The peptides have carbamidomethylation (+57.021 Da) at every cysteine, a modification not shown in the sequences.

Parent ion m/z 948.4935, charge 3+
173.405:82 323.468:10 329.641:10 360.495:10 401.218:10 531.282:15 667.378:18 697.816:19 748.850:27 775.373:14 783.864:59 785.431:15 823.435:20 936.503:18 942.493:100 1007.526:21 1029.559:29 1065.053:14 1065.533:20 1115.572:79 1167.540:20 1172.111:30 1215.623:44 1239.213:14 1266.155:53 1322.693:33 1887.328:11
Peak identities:
y14 2+: 785.431
prec-H2O 3+: 942.493
y18 2+: 1007.526
y19 2+: 1065.053
y20 2+: 1115.572
y21 2+: 1172.111
y22 2+: 1215.623
y23 2+: 1266.155
y24 2+: 1322.693
Candidates, best first: {"QALTSITDSELDALGWTPIGQAPFRR": 0.90}
Mods: none
Monoisotopic mass: 2842.4614 Da
Precursor error: -0.9 ppm
Intensity explained: 49%
Bonds covered: 8 of 25
Protein: Uncharacterized protein (FEAC_13850, A0A0D8FUC5)
Protein positions: 104-129
Protein's organism: Ferrimicrobium acidiphilum
Residues the ladder does not order: Q1-A2, S9-D12, A13-R26

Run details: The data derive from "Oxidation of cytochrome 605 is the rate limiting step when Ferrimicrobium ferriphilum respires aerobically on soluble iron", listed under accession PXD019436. Organism of origin: Ferrimicrobium acidiphilum DSM 19497. Sample details: strain: DSM 19497; material: cells. The digest was prepared with trypsin. Spectra were recorded on Orbitrap Fusion using HCD fragmentation.